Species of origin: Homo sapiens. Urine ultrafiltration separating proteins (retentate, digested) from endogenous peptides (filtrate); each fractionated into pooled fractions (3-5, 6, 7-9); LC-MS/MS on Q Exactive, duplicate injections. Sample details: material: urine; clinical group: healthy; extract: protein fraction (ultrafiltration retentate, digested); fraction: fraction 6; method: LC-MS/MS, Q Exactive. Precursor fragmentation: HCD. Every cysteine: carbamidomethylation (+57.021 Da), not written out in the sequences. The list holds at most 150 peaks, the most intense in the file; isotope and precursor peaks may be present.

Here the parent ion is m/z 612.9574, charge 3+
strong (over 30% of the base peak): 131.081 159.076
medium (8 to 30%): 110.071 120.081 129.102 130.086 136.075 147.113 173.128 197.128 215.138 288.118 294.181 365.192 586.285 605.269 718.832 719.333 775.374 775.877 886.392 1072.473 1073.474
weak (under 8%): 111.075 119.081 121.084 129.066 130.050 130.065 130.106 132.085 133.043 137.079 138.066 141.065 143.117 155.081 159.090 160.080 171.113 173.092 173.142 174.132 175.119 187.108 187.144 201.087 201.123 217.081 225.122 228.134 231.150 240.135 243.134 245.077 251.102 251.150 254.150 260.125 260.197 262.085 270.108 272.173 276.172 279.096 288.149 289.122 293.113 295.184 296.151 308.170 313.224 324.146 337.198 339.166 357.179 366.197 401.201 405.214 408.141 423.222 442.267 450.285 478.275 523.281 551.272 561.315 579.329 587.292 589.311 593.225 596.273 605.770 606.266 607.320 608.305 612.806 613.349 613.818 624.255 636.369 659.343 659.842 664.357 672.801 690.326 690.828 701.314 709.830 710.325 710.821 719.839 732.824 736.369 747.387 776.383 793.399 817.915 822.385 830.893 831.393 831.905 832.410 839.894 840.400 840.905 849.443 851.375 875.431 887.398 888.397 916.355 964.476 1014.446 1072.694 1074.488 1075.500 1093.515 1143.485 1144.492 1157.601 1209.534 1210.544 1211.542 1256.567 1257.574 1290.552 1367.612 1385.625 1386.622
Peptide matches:
* SAELGGLHWGQDYEFK (prob. 0.99)
Modifications: none | Chemical formula: C84H117N21O26 | Calculated monoisotopic mass: 1835.8479 Da | Mass error: +1.4 ppm | Intensity explained: 78% | Bonds covered: 12 of 15 | Protein: Roundabout homolog 4 (ROBO4, Q8WZ75) | Order not fixed by the main ion series: S1-A2, G6-L7, G10-Q11
Peak identities: imm H (110.071) | imm H iso1 (111.075) | imm F (120.081) | imm F iso1 (121.084) | y1-H2O (129.102) | y1-NH3 (130.086) | a2 (131.081) | a2 iso1 (132.085) | imm Y (136.075) | imm Y iso1 (137.079) | b2-H2O (141.065) | int LG-CO (143.117) | y1 (147.113) | b2 (159.076) | imm W (159.090) | b2 iso1 (160.080) | int LG (171.113) | int AE-CO (173.092) | int AE (201.087) | int EL-CO (215.138) | int EL-H2O (225.122) | int LGG (228.134) | int EL (243.134) | int DY-CO (251.102) | int LH (251.150) | a3 (260.125) | b3-H2O (270.108) | y2-H2O (276.172) | int DY (279.096) | b3 (288.118) | b3 iso1 (289.122) | int YE (293.113) | y2 (294.181) | y2 iso1 (295.184) | int HW-CO (296.151) | int GLH (308.170) | int HW (324.146) | int ELGG (357.179) | int GGLH (365.192) | int GGLH iso1 (366.197) | b4 (401.201) | y3-H2O (405.214) | int DYE (408.141) | y3 (423.222) | y4 (586.285) | y4 iso1 (587.292) | y9^2+ (605.269) | y9^2+ iso1 (605.770) | y11^2+ (690.326) | y11^2+ iso1 (690.828) | y5 (701.314) | y12-H2O^2+ (709.830) | y12-NH3^2+ (710.325) | y12-NH3^2+ iso1 (710.821) | y12^2+ (718.832) | y12^2+ iso1 (719.333) | y12^2+ iso2 (719.839) | y13^2+ (775.374) | y13^2+ iso1 (775.877) | y13^2+ iso2 (776.383) | y14-H2O^2+ (830.893) | y14-H2O^2+ iso1 (831.393) | y14^2+ (839.894) | y14^2+ iso1 (840.400) | y14^2+ iso2 (840.905) | y7 (886.392) | y7 iso1 (887.398) | y7 iso2 (888.397) | y8 (1072.473) | y8 iso1 (1073.474) | y9 (1209.534) | y9 iso1 (1210.544) | y9 iso2 (1211.542)